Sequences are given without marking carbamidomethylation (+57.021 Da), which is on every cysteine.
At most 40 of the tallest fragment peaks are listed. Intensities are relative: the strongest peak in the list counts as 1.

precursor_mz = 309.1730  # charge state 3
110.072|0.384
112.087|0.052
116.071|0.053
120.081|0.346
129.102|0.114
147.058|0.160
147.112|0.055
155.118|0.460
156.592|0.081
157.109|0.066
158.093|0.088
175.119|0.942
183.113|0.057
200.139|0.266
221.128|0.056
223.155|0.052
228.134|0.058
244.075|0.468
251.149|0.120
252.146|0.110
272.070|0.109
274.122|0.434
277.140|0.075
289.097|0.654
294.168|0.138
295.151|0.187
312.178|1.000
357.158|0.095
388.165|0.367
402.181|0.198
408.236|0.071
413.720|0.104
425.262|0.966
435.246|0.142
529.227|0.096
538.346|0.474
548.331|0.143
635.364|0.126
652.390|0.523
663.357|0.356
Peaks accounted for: 312.178 is y2, 425.262 is y3, 175.119 is y1, 652.390 is y5, 538.346 is y4, 274.122 is b2, 110.072 is H immonium, 388.165 is b3, 200.139 is int(NI-CO), 295.151 is y2-NH3, 294.168 is y2-H2O, 635.364 is y5-NH3, 251.149 is int(LH), 158.093 is y1-NH3, 156.592 is y2²⁺, 408.236 is y3-NH3, 157.109 is y1-H2O, 228.134 is int(NI), 112.087 is R-NH3 immonium, 223.155 is int(LH-CO)
Candidates, best first:
- (carb)-VMNILHR [75%]
Precursor neutral mass: 924.497 Da

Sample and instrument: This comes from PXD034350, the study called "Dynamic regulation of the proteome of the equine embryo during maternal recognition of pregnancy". The sample was prepared from Equus caballus. Conditions of this sample: material: embryo (conceptus). Protease used: trypsin. Precursors were fragmented using HCD; instrument: Q Exactive HF.